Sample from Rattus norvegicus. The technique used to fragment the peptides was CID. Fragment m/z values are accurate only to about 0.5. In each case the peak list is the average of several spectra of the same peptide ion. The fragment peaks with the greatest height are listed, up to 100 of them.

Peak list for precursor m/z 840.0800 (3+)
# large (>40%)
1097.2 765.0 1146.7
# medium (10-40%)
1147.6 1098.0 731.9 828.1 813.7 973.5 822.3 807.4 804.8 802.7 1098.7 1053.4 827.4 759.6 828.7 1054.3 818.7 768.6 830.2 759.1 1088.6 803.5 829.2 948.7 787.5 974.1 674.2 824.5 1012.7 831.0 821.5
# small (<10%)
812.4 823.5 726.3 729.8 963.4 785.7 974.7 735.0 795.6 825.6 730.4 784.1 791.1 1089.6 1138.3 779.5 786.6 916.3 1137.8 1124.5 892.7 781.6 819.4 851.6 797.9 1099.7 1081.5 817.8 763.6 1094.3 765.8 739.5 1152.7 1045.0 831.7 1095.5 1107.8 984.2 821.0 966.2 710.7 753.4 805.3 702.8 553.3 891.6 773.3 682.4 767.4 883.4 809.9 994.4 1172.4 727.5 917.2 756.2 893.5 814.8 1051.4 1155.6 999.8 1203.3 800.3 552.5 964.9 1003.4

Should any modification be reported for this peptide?
Reportable modification: yes; carbamidomethylation on C5.

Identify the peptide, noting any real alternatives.
1) ILVSC[Carbamidomethyl]NNQQDLHEWVEHLQR (99%)

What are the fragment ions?
y17 2+ (1097.2); y18 3+ (765.0); y18 2+ (1146.7); y15 2+ (973.5); y19 3+ (802.7); y16 2+ (1053.4); y10 2+ (674.2); y4 (553.3); y5 (682.4)

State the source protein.
Rho guanine nucleotide exchange factor 7 (Arhgef7, O55043), residues 378 to 397.